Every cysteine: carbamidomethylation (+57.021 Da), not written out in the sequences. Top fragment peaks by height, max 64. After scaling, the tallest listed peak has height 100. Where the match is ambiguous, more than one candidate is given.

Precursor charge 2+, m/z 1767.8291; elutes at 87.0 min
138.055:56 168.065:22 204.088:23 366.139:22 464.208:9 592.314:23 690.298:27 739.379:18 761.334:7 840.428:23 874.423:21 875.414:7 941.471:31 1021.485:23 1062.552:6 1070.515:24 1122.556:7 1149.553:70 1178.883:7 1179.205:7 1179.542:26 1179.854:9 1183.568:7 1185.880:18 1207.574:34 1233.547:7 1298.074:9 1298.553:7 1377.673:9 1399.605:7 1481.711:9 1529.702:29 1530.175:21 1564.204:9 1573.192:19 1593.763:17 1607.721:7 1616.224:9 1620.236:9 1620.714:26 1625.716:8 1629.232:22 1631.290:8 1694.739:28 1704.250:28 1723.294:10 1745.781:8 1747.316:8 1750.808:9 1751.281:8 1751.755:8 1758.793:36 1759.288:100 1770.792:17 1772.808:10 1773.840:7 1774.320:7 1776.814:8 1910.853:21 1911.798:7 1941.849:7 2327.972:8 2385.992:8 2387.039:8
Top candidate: FRCPEALFQPSFLGMESCGIHETTFNSIMK
Est. probability: 99%
Modifications: only the fixed ones; Calculated monoisotopic mass: 3533.6240 Da; Bonds covered: 17 of 29; Neutral mass: 3533.644 Da; Residues the ladder does not order: F1-R2, P4-E5, P10-L13, G14-C18, G19-I20, N26-I28
Matched peaks: y5+ = 592.31; y6+ = 739.38; y7+ = 840.43; y8+ = 941.47; y9+ = 1070.52; y10+ = 1207.57; y12+ = 1377.67; y17+ = 1941.85; y28++ = 1616.22; b3+ = 464.21; b5+ = 690.30; b6+ = 761.33; b7+ = 874.42; b8+ = 1021.49; b9+ = 1149.55; b13+ = 1593.76; b28++ = 1629.23; b29++ = 1694.74; y14-NH3+ = 1607.72; b27-NH3++ = 1564.20; b28-H2O++ = 1620.24; b28-NH3++ = 1620.71; precursor-H2O++ = 1758.79; precursor-NH3++ = 1759.29

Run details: The biological material was derived from Homo sapiens. Experimental condition: extract: whole proteome; method: triplex SILAC (light/medium/heavy), basic reversed-phase fractionation, Q Exactive; silac mix: light DMSO, medium lenalidomide 1 uM, heavy lenalidomide 10 uM; fraction: 05. The proteins had been digested by trypsin. Fragmentation: HCD.